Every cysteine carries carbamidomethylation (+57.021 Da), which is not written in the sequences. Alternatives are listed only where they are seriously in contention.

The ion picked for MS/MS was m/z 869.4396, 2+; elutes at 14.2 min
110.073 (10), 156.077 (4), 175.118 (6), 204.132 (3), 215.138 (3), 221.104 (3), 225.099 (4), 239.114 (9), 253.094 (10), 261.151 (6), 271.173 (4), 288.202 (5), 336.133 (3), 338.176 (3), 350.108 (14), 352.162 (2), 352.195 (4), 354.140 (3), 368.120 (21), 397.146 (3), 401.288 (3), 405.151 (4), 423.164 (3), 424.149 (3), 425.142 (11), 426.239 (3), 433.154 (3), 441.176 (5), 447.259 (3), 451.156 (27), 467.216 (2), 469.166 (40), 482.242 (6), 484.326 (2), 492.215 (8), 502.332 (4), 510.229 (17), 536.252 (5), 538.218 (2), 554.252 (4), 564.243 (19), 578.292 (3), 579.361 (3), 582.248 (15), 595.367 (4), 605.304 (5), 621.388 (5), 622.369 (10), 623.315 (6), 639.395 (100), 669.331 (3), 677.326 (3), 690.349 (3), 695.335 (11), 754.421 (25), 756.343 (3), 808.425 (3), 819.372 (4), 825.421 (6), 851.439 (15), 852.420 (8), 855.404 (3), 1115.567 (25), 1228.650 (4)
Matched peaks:
110.07	Imm-H
204.13	y2
261.15	y3
447.26	y5
492.22	b5-H2O
510.23	b5
605.30	b6-H2O
623.32	b6
690.35	y7
819.37	y8
825.42	y16-NH3^2
1115.57	y11
1228.65	y12
Assignment: ASVDHIPAKEQDSVGGK - probable, 90%
Mods: none | Molecular formula: C73H120N22O27 | Share of listed intensity explained: 17% | Source protein: Uncharacterized protein (U3KPB9) | Measured neutral mass: 1736.865 Da

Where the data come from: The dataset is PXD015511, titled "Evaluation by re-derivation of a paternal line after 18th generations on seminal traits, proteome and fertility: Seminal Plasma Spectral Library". The sample analysed here came from Oryctolagus cuniculus. Recorded for this sample: strain: paternal line R; material: seminal plasma; extract: 1D SDS-PAGE gel slices, in-gel trypsin digest. The protein sample was treated with trypsin for digestion. Instrument: TripleTOF 5600.